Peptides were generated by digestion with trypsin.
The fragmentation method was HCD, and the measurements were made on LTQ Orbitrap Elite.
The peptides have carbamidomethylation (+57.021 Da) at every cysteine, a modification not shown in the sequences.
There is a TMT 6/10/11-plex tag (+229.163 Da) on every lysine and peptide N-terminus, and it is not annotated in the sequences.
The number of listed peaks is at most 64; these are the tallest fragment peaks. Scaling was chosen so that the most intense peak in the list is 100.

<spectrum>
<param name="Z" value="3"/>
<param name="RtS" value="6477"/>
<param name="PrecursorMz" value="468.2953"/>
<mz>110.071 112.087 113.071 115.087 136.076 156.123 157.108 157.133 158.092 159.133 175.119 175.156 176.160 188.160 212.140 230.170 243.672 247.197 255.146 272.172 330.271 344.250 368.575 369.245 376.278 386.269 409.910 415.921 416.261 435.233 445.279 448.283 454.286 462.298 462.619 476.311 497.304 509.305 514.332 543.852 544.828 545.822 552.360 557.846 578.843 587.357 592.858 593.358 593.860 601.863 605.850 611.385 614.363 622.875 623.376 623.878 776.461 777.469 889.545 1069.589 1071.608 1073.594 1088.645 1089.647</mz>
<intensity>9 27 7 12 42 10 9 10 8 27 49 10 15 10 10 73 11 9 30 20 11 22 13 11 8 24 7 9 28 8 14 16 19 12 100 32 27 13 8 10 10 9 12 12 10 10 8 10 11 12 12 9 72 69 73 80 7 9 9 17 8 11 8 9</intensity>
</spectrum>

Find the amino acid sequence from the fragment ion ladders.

Precursor (3+) at m/z 468.2953: neutral mass 1401.864 Da.

y ladder, read from the C-terminal end, beginning with water plus a proton (19.018):
y1 175.119: +156.101 = R
y2 272.172: +97.053 = P
y3 435.233: +163.061 = Y
y5 889.545: +454.312 = a gap that may be K(+229.16) + P (this step gives no order)
Remaining mass between the last y ion and MH+: 513.33 = a gap that may be Q + R, after taking off the terminal +229.16 (this step gives no order)

Here is the b series, read from the N-terminus and starting from a proton (1.007):
b1 386.269: +385.262 = R with the terminal +229.16
b2 514.332: +128.063 = Q
b3 611.385: +97.053 = P

Given the precursor mass, the b ion at 611.385 and the y ion at 435.233 break bonds that are 357.26 apart: K(+229.16)

For the matched peptide, RQPKYPR, the calculated mass is 1401.861 Da.

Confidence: very high
Annotation: 462.619 [precursor-NH3^3], 230.170 [intact tag], 175.119 [y1], 136.076 [imm. Y], 476.311 [b4-NH3^2], 255.146 [y2-NH3], 112.087 [imm. R-NH3], 497.304 [b2-NH3], 386.269 [b1], 272.172 [y2], 445.279 [y5^2], 509.305 [y6^2], 557.846 [b5-NH3^2], 462.298 [precursor-H2O^3], 611.385 [b3], 889.545 [y5], 157.108 [y1-H2O], 158.092 [y1-NH3], 435.233 [y3], 514.332 [b2]